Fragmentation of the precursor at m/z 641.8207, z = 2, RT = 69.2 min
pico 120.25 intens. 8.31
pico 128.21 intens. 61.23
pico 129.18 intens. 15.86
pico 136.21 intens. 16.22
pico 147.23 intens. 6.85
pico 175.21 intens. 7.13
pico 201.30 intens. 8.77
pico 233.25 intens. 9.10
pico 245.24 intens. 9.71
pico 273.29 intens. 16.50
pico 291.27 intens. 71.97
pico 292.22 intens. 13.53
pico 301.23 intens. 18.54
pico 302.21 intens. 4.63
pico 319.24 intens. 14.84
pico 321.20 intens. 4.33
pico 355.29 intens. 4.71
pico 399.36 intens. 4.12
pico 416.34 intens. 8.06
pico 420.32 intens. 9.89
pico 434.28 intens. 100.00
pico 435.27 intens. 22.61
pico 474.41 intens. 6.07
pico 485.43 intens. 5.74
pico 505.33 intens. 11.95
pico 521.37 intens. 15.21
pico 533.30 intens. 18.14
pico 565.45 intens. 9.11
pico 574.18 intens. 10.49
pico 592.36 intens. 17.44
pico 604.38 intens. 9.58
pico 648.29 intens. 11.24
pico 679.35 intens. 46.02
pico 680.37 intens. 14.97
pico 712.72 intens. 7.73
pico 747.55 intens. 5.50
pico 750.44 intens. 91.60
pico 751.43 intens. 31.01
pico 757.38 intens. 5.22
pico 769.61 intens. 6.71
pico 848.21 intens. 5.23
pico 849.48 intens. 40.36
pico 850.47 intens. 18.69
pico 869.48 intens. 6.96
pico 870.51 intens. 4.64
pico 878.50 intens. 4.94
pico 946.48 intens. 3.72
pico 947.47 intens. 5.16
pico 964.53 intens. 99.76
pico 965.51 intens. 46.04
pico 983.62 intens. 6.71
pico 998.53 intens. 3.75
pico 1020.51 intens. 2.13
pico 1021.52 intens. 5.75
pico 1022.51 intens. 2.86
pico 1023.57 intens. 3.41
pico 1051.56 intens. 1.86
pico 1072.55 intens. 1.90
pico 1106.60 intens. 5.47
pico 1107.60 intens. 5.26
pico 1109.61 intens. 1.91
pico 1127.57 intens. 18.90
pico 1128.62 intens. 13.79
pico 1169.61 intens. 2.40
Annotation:
147.23,y1
420.32,y3
521.37,y4
592.36,y5
679.35,y6
750.44,y7
849.48,y8
964.53,y9
1127.57,y10
319.24,b2
434.28,b3
533.30,b4
604.38,b5
1023.57,b9
946.48,y9-H2O
947.47,y9-NH3
1109.61,y10-H2O
301.23,b2-H2O
128.21,a1
291.27,a2
505.33,a4
416.34,b3-H2O or y8-H2O^2
136.21,Y immonium
435.27,b3 isotope
680.37,y6 isotope
751.43,y7 isotope
850.47,y8 isotope
965.51,y9 isotope
1128.62,y10 isotope
Candidate: [+42.0106]-LYDVASATC[+57.0215]LK (favoured)

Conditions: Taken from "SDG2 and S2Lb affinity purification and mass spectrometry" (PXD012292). Organism(s): Arabidopsis thaliana. Digestion: trypsin. The mass spectrometer was Orbitrap Fusion. Fragment m/z values are accurate only to about 0.5.